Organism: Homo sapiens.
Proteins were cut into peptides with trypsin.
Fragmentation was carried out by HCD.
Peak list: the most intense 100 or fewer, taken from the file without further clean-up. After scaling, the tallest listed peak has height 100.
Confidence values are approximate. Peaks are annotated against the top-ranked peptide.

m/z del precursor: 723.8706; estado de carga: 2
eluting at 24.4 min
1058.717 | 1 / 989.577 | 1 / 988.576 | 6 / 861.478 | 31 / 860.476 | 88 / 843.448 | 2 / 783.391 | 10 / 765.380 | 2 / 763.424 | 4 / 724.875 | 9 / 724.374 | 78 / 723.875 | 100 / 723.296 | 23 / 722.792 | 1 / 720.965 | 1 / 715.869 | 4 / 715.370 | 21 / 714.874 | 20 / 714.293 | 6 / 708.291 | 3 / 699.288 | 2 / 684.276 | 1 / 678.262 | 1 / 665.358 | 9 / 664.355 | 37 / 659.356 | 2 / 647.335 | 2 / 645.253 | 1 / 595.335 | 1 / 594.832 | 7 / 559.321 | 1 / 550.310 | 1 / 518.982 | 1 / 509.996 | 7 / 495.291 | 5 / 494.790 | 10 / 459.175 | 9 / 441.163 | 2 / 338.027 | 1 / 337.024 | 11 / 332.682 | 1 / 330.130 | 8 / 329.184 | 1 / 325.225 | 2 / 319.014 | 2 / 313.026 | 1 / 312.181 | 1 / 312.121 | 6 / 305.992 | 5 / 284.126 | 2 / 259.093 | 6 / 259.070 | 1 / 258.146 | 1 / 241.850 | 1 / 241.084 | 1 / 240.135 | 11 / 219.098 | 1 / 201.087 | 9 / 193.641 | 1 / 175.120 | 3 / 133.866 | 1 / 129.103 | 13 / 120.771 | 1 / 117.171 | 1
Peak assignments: 175.12 = y1+; 312.18 = y2+; 664.36 = y6+; 332.68 = y6++; 763.42 = y7+; 860.48 = y8+; 988.58 = y9+; 494.79 = y9++; 594.83 = y11++; 659.36 = y12++; 259.09 = b2+; 330.13 = b3+; 459.18 = b4+; 783.39 = b7+; 647.34 = y6-NH3+; 843.45 = y8-NH3+; 550.31 = y10-H2O++; 241.08 = b2-H2O+; 312.12 = b3-H2O+; 441.16 = b4-H2O+; 765.38 = b7-H2O+; 714.87 = precursor-H2O++; 723.88 = precursor++; 201.09 = internal EA; 240.14 = internal EK-H2O; 258.15 = internal EK; 325.23 = internal KPV; 329.18 = internal AEK; 495.29 = y9++ isotope; 595.34 = y11++ isotope; 665.36 = y6+ isotope; 715.37 = precursor-H2O++ isotope; 715.87 = precursor-H2O++ 2nd isotope; 724.37 = precursor++ isotope; 724.88 = precursor++ 2nd isotope; 861.48 = y8+ isotope; 989.58 = y9+ isotope
Proposed sequence: EEAEKPVPPASHR
ID confidence: 99%
Mods: none | Calculated monoisotopic mass: 1445.7263 Da | Mass error: +0.2 ppm | Share of listed intensity explained: 85% | Cleavages seen: 9 of 12 | Protein match: Epsin-3 (EPN3, Q9H201) | Position in protein: 223-235 | Order not shown by the fragments: P8-S11